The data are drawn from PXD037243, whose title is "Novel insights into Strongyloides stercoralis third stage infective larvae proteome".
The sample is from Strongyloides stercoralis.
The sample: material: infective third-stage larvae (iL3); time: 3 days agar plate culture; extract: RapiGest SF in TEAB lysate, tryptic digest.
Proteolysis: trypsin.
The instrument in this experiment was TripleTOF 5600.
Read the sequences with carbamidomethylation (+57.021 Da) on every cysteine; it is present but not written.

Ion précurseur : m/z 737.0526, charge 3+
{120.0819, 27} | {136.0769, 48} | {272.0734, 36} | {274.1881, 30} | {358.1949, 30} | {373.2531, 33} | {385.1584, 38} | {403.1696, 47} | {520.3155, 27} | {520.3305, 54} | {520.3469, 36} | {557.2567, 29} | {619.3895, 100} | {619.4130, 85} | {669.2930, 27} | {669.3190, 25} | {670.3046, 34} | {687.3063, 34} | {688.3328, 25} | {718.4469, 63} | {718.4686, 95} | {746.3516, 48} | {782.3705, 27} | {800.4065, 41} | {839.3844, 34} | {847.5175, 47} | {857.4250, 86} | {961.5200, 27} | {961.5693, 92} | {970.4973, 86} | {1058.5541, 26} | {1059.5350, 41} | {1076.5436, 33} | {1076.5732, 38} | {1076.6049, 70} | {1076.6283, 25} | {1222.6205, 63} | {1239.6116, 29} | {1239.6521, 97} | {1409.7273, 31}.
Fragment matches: immonium F (120.0819), immonium Y (136.0769), b2-H2O (272.0734), y2 (274.1881), y3 (373.2531), b3-H2O (385.1584), b3 (403.1696), y4 (520.3305), y5 (619.3895), b6-H2O (669.2930), b6 (687.3063), y6 (718.4686), b7 (800.4065), y7 (847.5175), b8 (857.4250), y8 (961.5693), b9 (970.4973), y9-H2O (1058.5541), y9-NH3 (1059.5350), y9 (1076.5732), y10-NH3 (1222.6205), y10 (1239.6521), y12 (1409.7273)
Peptide: ECIVNALGLYDNEVVFVVR
How sure: 99%
Elemental formula: C99H157N25O30S; Calculated monoisotopic mass: 2208.1249 Da; Mass error: +5.0 ppm; Explained intensity: 65%; Bonds covered: 13 of 18; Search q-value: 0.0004; Precursor neutral mass: 2208.136 Da; Order not fixed by the main ion series: E1-I3, V4-A6, V18-R19